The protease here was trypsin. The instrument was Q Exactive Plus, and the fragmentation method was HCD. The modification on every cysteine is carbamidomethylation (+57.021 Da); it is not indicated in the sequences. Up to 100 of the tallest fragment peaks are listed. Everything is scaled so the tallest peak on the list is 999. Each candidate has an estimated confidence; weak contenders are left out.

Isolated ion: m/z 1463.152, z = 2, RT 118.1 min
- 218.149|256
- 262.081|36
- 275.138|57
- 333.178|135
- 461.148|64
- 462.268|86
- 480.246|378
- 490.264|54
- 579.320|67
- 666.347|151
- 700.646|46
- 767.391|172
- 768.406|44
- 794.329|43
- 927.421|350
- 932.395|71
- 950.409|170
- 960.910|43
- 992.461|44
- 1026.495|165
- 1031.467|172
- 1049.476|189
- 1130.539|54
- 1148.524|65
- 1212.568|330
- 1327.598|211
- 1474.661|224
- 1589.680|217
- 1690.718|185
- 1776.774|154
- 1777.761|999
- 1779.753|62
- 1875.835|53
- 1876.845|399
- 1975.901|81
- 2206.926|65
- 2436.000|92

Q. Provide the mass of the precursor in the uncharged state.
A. 2924.289 Da, found by subtracting 1.00728 from the m/z and multiplying the difference by 2.

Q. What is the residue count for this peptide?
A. Length: 27 residues.

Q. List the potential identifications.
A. GVLGYTEDDVVSTDFN(deam)GEVCTSVFDAK, probability 99%

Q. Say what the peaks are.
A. 218.15 y2 | 333.18 y3 | 480.25 y4 | 490.26 b5 | 579.32 y5 | 666.35 y6 | 767.39 y7 | 927.42 y8 | 932.40 b9-H2O | 950.41 b9 | 1026.50 y9 | 1031.47 b10-H2O | 1049.48 b10 | 1130.54 b11-H2O | 1148.52 b11 | 1212.57 y11 | 1327.60 y12 | 1474.66 y13 | 1589.68 y14 | 1690.72 y15 | 1777.76 y16 | 1876.85 y17 | 1975.90 y18 | 2436.00 y22

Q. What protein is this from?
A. Glyceraldehyde-3-phosphate dehydrogenase A (gapA, P0A9B4, Escherichia coli), residues 270 to 296.

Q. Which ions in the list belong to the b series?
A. b5, b9, b10 and b11.